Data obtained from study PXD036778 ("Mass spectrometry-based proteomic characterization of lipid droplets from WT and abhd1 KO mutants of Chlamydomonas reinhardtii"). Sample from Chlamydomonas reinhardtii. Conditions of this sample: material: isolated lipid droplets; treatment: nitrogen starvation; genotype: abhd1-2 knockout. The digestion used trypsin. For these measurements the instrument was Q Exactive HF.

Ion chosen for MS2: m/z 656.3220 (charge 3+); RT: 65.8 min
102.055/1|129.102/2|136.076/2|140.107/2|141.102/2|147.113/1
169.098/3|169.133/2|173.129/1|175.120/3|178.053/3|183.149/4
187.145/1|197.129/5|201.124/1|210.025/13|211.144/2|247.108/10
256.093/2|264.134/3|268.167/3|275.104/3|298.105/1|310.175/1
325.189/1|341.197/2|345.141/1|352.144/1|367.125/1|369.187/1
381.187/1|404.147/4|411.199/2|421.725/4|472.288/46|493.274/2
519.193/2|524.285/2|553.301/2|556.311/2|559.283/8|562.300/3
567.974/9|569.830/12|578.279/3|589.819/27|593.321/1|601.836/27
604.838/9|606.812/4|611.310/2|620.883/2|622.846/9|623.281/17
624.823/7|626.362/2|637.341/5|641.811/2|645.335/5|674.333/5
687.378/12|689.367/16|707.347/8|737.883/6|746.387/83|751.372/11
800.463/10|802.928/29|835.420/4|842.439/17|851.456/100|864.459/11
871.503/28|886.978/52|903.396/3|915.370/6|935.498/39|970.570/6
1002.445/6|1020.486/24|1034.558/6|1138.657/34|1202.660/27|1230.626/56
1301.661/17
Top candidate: QYEADSAPAVALKATM[Oxidation]ER (prob. 0.99)
Mods: oxidation on M16
Theoretical neutral mass: 1965.9466 Da
Mass error: -1.2 ppm
Bonds covered: 10 of 17
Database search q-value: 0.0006
Source protein: Photosystem I reaction center subunit III, chloroplastic (PSAF, P12356)
Residues: 93-110
Species: Chlamydomonas reinhardtii
Precursor neutral mass: 1965.944 Da
Peak labels: immonium E = 102.06; immonium Y = 136.08; y1 = 175.12; a2 = 264.13; b2-NH3 = 275.10; b3-NH3 = 404.15; y10^2 = 553.30; y16^3 = 559.28; y11-CH4SO^2 = 569.83; y11-NH3^2 = 593.32; y11^2 = 601.84; y5 = 623.28; y12^2 = 637.34; y6-CH4SO = 687.38; y6 = 751.37; y7-CH4SO = 800.46; y7 = 864.46; y8-CH4SO = 871.50; b9-H2O = 915.37; y8 = 935.50; y9-CH4SO = 970.57; y9 = 1034.56; y11-CH4SO = 1138.66; y11 = 1202.66